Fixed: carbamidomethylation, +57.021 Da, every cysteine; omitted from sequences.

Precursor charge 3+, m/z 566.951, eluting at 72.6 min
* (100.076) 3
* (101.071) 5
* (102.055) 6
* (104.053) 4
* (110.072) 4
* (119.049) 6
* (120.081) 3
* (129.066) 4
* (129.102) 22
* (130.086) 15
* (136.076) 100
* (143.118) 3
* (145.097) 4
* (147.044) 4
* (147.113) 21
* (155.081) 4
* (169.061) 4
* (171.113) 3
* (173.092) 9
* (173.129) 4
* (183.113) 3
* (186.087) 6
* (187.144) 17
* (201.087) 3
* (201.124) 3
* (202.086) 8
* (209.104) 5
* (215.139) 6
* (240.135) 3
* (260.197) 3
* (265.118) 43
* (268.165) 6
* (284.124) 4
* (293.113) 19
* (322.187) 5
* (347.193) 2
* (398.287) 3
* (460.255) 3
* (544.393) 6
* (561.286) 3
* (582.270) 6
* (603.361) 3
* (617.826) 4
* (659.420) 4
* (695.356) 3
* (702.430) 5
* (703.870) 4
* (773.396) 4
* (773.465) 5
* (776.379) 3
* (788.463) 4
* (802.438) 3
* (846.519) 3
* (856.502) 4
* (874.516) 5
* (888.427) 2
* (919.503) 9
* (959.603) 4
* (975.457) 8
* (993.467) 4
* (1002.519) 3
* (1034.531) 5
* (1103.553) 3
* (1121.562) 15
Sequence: YEATISDMEDRLKK (secure, 99%)
Mods: none
Calculated monoisotopic mass: 1697.8294 Da
Matched intensity: 71%
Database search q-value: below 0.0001
From protein: Myosin-14 (Myh14, Q6URW6)
Protein positions: 1053-1066
Taxon: Mus musculus
Order not shown by the fragments: Y1-E2, A3-T4, R11-K13
What each peak is:
  136.076 immonium Y
  265.118 a2
  129.102 y1-H2O
  147.113 y1
  293.113 b2
  187.144 internal-TI-CO
  130.086 y1-NH3
  1121.562 y9
  919.503 y7
  173.092 internal-AT
  544.393 y4
  102.055 immonium E
  215.139 internal-TI
  1034.531 y8
  145.097 internal-AT-CO
  788.463 y6
  659.420 y5
  617.826 y10^2
  104.053 immonium M
  703.870 y12^2
  155.081 internal-AT-H2O
  173.129 internal-IS-CO
  561.286 y9^2
  398.287 internal-RLK
  1103.553 y9-H2O
  695.356 y12-NH3^2
  201.124 internal-IS
  183.113 internal-IS-H2O
  460.255 y7^2
  201.087 internal-EA
Another precursor seems to contribute: RLLGYVATLK [z=2] - y2 260.197, b5 603.361, b6 702.430, b7 773.465, b8 874.516

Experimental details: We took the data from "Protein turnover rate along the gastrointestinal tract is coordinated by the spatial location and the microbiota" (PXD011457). The sample was sourced from Mus musculus. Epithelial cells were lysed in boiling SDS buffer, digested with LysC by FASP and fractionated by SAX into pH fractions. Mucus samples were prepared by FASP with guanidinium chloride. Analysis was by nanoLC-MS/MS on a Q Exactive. The sample: fraction: SAX fraction pH 11. Ions fragmented via HCD.